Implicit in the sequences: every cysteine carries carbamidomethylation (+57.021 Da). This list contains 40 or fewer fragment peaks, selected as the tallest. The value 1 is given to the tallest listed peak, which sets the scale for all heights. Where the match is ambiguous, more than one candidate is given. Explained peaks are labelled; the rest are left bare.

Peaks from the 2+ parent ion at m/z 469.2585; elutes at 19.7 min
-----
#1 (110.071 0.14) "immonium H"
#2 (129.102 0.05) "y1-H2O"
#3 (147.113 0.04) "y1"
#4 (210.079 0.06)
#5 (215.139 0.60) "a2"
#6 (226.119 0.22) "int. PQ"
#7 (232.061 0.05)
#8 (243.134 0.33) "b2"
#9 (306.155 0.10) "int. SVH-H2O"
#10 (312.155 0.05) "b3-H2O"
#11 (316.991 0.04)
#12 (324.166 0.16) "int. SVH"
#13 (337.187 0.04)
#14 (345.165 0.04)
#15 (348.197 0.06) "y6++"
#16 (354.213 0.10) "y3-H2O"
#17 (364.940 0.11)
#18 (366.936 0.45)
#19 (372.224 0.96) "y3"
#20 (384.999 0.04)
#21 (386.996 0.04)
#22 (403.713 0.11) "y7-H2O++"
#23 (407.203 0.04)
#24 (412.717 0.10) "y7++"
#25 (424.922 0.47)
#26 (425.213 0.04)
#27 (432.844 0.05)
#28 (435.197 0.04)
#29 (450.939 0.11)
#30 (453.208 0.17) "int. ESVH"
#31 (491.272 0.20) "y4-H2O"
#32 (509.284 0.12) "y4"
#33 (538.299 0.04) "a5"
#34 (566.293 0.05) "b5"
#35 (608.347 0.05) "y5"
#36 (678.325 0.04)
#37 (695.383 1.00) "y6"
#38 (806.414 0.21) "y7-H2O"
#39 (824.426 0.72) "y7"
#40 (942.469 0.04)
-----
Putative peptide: IESVHPQK
Estimated confidence: secure, 99%
Modified residues: none
Explained intensity: 76%
Taxon: Homo sapiens
Order not fixed by the main ion series: P6-Q7

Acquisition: The origin of the sample is Homo sapiens. Proteins were cut into peptides with trypsin. How were the ions fragmented? By HCD.